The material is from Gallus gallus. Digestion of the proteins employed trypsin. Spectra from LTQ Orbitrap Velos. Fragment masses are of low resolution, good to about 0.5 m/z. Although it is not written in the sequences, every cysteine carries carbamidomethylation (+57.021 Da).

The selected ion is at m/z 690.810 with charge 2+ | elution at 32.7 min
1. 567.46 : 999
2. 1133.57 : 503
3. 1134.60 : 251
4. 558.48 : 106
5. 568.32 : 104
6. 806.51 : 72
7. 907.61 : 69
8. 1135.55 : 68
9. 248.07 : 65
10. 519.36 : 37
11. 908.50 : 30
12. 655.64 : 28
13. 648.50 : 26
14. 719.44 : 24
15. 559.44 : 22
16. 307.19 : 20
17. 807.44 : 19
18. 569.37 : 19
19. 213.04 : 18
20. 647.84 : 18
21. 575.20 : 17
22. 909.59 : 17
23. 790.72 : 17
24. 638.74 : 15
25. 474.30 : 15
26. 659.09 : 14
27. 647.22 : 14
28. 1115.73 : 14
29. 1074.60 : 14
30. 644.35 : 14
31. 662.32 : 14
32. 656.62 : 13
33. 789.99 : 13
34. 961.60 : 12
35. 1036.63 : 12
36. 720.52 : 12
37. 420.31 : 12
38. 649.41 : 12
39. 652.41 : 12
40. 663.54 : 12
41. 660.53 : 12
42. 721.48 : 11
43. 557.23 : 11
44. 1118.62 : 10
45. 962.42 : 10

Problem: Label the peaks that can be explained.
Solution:
m/z 420.31: y3
m/z 519.36: y4
m/z 648.50: y5
m/z 719.44: y6
m/z 806.51: y7
m/z 907.61: y8
m/z 1133.57: y10
m/z 567.46: y10^2+
m/z 248.07: b2
m/z 662.32: b6
m/z 558.48: y10-18^2+
m/z 649.41: y5 isotope
m/z 720.52: y6 isotope
m/z 807.44: y7 isotope
m/z 908.50: y8 isotope
m/z 1134.60: y10 isotope

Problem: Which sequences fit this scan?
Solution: SCPETSAEVLCK (prob. 99%)